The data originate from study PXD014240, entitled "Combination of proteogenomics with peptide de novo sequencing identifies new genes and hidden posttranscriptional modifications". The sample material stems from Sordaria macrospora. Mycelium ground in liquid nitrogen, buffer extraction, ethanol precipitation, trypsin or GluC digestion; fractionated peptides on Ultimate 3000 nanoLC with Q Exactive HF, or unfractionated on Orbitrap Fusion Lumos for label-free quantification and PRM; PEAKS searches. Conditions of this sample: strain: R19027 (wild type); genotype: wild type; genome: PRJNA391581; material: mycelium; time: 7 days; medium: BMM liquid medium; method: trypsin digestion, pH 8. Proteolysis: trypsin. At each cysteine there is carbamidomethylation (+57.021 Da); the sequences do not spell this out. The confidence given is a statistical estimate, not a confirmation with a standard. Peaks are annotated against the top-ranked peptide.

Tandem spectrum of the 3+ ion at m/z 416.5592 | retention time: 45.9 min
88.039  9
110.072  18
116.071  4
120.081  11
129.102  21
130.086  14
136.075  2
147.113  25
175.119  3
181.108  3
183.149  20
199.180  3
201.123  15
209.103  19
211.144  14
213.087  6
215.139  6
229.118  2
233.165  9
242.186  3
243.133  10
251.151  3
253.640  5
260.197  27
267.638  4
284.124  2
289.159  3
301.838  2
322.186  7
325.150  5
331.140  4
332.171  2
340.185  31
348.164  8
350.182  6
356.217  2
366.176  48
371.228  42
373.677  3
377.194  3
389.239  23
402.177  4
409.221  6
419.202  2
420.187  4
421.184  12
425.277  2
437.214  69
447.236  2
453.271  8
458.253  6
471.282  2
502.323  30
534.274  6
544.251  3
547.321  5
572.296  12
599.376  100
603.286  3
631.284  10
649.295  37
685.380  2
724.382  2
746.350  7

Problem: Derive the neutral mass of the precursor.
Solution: Evaluating 3 × (m/z − 1.00728) gives 1246.656 Da.

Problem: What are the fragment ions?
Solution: y1 +K (147.113); y2 +L (260.197); y3 +E (389.239); y4 +I (502.323); y5 +P (599.376); b2 +DL (229.118); b3 +H (366.176); b4 +A (437.214); b5++ +P (267.638); b6 +D (649.295); b6++ (325.150); b7 +P (746.350); b7++ (373.677); y1-H2O (129.102); y1-NH3 (130.086); y2-H2O (242.186); y3-H2O (371.228); b3-H2O (348.164); b4-H2O (419.202); b6-H2O (631.284); a1 (88.039); a2 (201.123); a4 (409.221); internal HA-CO (181.108); internal PI-CO (183.149); internal HA (209.103); internal PI (211.144); internal PD (213.087); internal IE-CO (215.139); internal IE (243.133); internal LH (251.151); internal APD (284.124); internal LHA (322.186); internal PIE (340.185); internal IEL (356.217); internal HAPD (421.184); internal PIEL (453.271); immonium H (110.072)

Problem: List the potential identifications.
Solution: DLHAPDPIELK, 0.99

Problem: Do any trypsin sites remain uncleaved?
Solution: No.

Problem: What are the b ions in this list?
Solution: b2, b3, b4, b5, b6 and b7.

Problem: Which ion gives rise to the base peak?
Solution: Assignment for m/z 599.376: y5, i.e. the last 5 residues (PIELK), charge 1+.